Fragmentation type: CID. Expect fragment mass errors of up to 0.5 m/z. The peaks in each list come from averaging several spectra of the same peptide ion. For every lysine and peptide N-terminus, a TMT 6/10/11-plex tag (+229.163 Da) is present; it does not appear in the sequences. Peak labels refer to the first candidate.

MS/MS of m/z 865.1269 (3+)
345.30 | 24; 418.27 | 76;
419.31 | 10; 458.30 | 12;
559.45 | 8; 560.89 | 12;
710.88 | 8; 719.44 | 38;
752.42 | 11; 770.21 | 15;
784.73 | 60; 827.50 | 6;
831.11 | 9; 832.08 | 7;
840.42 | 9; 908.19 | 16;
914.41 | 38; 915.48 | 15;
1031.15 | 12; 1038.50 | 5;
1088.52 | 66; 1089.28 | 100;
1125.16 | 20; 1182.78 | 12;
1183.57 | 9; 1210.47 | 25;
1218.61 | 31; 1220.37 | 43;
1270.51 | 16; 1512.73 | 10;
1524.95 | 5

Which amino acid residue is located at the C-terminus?
Arginine, written R.

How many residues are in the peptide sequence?
18 residues long.

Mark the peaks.
345.30: b1, 418.27: y4, 419.31: y4 13C, 458.30: b2, 559.45: a3, 560.89: b10^3, 719.44: b8^2, 840.42: b10^2, 914.41: y8, 915.48: y8 13C, 1031.15: b13^2, 1088.52: b14^2, 1125.16: y17^2, 1182.78: a6, 1210.47: b17^2, 1270.51: y11, 1512.73: y13

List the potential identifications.
DLEHKELNELYAFDAATR (confident)

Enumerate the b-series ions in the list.
b1, b2, b8, b10, b13, b14 and b17.

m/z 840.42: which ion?
Assignment for m/z 840.42: b10^2, i.e. the first 10 residues (DLEHKELNEL), charge 2+.

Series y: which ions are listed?
y4, y8, y11, y13 and y17.